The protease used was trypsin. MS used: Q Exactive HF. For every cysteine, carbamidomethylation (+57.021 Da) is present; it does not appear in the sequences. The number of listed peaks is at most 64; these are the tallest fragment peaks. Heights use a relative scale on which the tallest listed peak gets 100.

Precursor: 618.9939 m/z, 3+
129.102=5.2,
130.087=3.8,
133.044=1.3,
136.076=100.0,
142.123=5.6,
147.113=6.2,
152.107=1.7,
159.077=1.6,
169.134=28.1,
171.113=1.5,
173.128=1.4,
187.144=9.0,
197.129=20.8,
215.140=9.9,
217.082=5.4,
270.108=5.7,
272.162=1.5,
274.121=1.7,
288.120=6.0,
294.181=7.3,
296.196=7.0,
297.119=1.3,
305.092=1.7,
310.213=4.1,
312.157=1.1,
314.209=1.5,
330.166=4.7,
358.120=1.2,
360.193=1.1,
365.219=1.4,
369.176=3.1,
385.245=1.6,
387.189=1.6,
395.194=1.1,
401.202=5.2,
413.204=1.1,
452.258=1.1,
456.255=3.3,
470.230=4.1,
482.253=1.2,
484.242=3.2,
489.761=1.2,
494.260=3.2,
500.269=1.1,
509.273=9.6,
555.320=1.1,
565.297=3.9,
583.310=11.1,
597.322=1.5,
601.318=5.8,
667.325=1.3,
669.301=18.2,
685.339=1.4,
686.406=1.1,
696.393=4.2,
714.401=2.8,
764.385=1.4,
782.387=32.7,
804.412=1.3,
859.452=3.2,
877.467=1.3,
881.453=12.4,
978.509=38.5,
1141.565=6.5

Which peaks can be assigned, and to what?
y1-H2O at 129.102 | y1-NH3 at 130.087 | immonium C(cam) at 133.044 | immonium Y at 136.076 | y1 at 147.113 | internal AS at 159.077 | internal VA at 171.113 | a2 at 187.144 | b2-H2O at 197.129 | b2 at 215.140 | internal SE at 217.082 | internal ASE-H2O at 270.108 | internal TVA at 272.162 | internal LC at 274.121 | internal ASE at 288.120 | y2 at 294.181 | b3-H2O at 296.196 | internal CGS at 305.092 | internal PVL at 310.213 | internal SEI-H2O at 312.157 | b3 at 314.209 | internal SEI at 330.166 | internal YPV at 360.193 | y3 at 365.219 | b4 at 385.245 | internal VASE at 387.189 | internal ASEI at 401.202 | y4 at 452.258 | y9^2 at 489.761 | y5 at 509.273 | b6-H2O at 583.310 | b6 at 601.318 | y6 at 669.301 | a7 at 686.406 | b7-H2O at 696.393 | b7 at 714.401 | y7-H2O at 764.385 | y7 at 782.387 | b8-H2O at 859.452 | b8 at 877.467 | y8 at 881.453 | y9 at 978.509 | y10 at 1141.565

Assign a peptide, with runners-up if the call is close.
LTVASEIYPVLCGSAFK, probability 0.99

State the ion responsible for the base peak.
m/z 136.076 is identified as immonium Y, representing the immonium ion of tyrosine.